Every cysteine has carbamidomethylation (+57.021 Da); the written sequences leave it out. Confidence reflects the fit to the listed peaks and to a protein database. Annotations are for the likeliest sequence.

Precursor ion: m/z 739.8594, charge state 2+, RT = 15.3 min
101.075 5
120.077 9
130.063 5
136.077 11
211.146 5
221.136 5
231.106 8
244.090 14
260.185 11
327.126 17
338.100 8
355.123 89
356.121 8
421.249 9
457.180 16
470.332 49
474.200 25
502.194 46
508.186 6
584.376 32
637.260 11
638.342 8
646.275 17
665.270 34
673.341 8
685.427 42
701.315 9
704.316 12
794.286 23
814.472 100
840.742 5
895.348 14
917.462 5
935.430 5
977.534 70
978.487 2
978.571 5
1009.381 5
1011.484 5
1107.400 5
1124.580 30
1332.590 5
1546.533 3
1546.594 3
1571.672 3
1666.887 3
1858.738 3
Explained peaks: 814.47 (y7), 355.12 (b3), 977.53 (y8), 470.33 (y4), 502.19 (b4), 685.43 (y6), 665.27 (b5), 584.38 (y5), 1124.58 (y9), 474.20 (a4), 794.29 (b6), 327.13 (a3), 895.35 (b7), 136.08 (immonium Y), 637.26 (a5), 338.10 (b3-NH3), 211.15 (int PL), 1009.38 (b8), 1332.59 (b11)
First choice: [Gln->pyro-Glu]-QDQFYETNPLLK (prob. 0.99)
Calculated monoisotopic mass: 1477.7089 Da
Precursor error: -3.2 ppm
Share of listed intensity explained: 75%
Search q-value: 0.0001

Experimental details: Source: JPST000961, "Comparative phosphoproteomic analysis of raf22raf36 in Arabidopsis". Sample from Arabidopsis thaliana. Proteins were proteolysed with trypsin. The instrument used was TripleTOF 5600.